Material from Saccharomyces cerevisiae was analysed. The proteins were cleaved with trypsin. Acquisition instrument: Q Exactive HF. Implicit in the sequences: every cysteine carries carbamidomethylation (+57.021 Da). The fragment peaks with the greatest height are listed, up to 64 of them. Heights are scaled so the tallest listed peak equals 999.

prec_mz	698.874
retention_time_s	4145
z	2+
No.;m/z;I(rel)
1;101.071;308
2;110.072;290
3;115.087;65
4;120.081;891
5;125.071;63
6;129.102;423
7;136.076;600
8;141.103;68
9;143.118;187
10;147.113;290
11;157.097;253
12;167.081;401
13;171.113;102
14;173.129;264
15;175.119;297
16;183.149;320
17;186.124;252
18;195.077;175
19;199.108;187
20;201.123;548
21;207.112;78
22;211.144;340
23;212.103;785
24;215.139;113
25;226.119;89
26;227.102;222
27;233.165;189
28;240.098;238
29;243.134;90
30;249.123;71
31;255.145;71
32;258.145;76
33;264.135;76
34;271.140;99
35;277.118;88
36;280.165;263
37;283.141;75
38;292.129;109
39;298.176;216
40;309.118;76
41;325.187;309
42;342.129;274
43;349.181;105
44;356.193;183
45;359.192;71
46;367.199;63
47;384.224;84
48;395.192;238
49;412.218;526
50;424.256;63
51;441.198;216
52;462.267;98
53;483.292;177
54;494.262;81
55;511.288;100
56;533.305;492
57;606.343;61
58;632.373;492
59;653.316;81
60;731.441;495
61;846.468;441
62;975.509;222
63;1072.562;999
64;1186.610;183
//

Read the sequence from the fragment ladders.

The precursor's neutral mass is 1395.733 Da, given m/z 698.874 and charge 2+.

y ladder, read from the C-terminal end, beginning with water plus a proton (19.018):
y1 175.119: +156.101 = R
y3 349.181: +174.062 = a mass that would fit S + S
y4 462.267: +113.086 = L/I
y5 533.305: +71.038 = A
y6 632.373: +99.068 = V
y7 731.441: +99.068 = V
y8 846.468: +115.027 = D
y9 975.509: +129.041 = E
y10 1072.562: +97.053 = P
y11 1186.610: +114.048 = N
Step from the last y ion to MH+: 210.13 = a gap, perhaps L/I + P

b series, reading in from the N-terminus, initial value a proton (1.007):
b2 211.144: +210.137 = a gap, perhaps L/I + P
b3 325.187: +114.043 = N

So far the sequence reads [210.137 Da]NPEDVVAL[174.062 Da]R, with masses in place of the unread parts. L is written for L/I.

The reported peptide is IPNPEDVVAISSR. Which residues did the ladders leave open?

Gap 210.137 -> IP (210.137)
Gap 174.062 -> SS (174.064)
Total: 1395.736 Da calculated, 1395.733 Da from the precursor.

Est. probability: 0.99
What each peak is: y1+ +R at 175.119; y3+ +SS at 349.181; y4+ +I at 462.267; y5+ +A at 533.305; y6+ +V at 632.373; y7+ +V at 731.441; y8+ +D at 846.468; y9+ +E at 975.509; y10+ +P at 1072.562; y11+ +N at 1186.610; b2+ +IP at 211.144; b3+ +N at 325.187; a2+ at 183.149; internal-PED at 342.129; internal-AISS at 359.192; internal-PEDV at 441.198